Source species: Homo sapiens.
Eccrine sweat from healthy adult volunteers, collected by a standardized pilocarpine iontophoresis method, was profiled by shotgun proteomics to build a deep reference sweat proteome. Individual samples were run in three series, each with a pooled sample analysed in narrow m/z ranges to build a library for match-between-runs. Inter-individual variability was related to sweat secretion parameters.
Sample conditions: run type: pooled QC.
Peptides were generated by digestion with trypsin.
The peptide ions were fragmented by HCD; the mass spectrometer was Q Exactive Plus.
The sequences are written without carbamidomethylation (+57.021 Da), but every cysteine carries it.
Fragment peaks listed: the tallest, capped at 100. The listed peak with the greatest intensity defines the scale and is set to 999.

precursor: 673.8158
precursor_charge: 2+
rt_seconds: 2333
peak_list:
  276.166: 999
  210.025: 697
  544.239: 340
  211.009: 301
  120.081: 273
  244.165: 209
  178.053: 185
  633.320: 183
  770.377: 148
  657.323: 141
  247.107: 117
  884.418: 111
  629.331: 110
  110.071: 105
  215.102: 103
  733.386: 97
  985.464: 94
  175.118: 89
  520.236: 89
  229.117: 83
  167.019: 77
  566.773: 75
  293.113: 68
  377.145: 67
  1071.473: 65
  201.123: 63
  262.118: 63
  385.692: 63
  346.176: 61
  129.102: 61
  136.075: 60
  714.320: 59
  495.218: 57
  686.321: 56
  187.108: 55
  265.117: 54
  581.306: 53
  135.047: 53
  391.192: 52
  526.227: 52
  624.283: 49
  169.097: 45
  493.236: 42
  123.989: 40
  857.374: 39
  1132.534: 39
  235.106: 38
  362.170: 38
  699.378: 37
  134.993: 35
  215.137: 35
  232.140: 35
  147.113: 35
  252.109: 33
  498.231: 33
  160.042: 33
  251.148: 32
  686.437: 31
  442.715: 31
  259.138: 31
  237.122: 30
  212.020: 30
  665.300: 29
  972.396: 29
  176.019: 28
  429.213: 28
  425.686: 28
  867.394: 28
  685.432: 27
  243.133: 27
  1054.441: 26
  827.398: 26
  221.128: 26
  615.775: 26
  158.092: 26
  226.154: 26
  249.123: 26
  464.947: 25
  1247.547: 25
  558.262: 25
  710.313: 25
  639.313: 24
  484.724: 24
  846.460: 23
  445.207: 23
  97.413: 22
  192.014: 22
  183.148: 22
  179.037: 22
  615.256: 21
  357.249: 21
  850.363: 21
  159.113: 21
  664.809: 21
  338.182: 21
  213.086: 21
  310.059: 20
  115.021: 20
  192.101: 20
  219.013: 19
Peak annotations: {"175.118": "y1", "276.166": "y2", "391.192": "y3", "520.236": "y4", "633.320": "y5", "770.377": "y6", "385.692": "y6^2", "884.418": "y7", "442.715": "y7^2", "985.464": "y8", "493.236": "y8^2", "1132.534": "y9", "566.773": "y9^2", "1247.547": "y10", "624.283": "y10^2", "215.102": "b2", "362.170": "b3", "714.320": "b6", "827.398": "b7", "1071.473": "b9", "158.092": "y1-17", "259.138": "y2-17", "867.394": "y7-17", "484.724": "y8-17^2", "558.262": "y9-17^2", "615.775": "y10-17^2", "445.207": "b4-18", "1054.441": "b9-17", "187.108": "a2", "686.321": "a6", "664.809": "prec-18^2", "665.300": "prec-17^2", "215.137": "int LE-28", "221.128": "int FT-28", "243.133": "int LE", "249.123": "int FT", "251.148": "int HL", "252.109": "int NH", "495.218": "int HLED", "110.071": "imm(H)", "120.081": "imm(F)"}
Rank 1: VDFTNHLEDTR (0.90)
Modifications: none | Explained intensity: 45% | Cleavages seen: 10 of 10 | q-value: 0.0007 | From protein: Serpin B7 (SERPINB7, O75635)